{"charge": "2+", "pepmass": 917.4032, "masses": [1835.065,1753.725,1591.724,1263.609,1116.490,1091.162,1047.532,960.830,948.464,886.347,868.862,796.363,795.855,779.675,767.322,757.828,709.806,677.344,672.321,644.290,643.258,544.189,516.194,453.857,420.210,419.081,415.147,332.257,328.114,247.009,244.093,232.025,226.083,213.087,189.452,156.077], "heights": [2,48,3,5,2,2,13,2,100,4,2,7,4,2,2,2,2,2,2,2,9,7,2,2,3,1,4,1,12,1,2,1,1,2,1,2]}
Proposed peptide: ENPDDSEVPSSSGIDSAK [90%]
Modified residues: none | Monoisotopic mass: 1832.7912 Da | Precursor mass error: +0.4 ppm | Bonds covered: 6 of 17 | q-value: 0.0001 | Source protein: General transcription factor IIIC, polypeptide 3 (Gtf3c3, Q3TMP1) | Precursor neutral mass: 1832.792 Da | Order not fixed by the main ion series: E1-N2, P3-D5, S6-E7, P9-S11, S12-I14, D15-K18
Marked peaks: 420.210 [y4], 677.344 [y7 +SGI], 948.464 [y10 +PSS], 1047.532 [y11 +V], 1263.609 [y13 +SE], 795.855 [y16^2 +PDD], 244.093 [b2 +EN], 886.347 [b8], 226.083 [b2-18], 213.087 [PD internal], 328.114 [PDD internal], 415.147 [PDDS internal], 544.189 [PDDSE internal], 643.258 [PDDSEV internal], 796.363 [y16^2 M+1]

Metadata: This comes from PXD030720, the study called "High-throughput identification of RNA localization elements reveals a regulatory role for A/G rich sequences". Organism(s): Mus musculus. Recorded for this sample: material: RNA pull-down eluate from differentiated neuronal cell lysate; extract: desthiobiotinylated RNA affinity purification. Proteolysis was carried out with trypsin. The instrument used was Q Exactive HF. Fragment m/z values are singly charged equivalents where a charge could be assigned, and as recorded otherwise.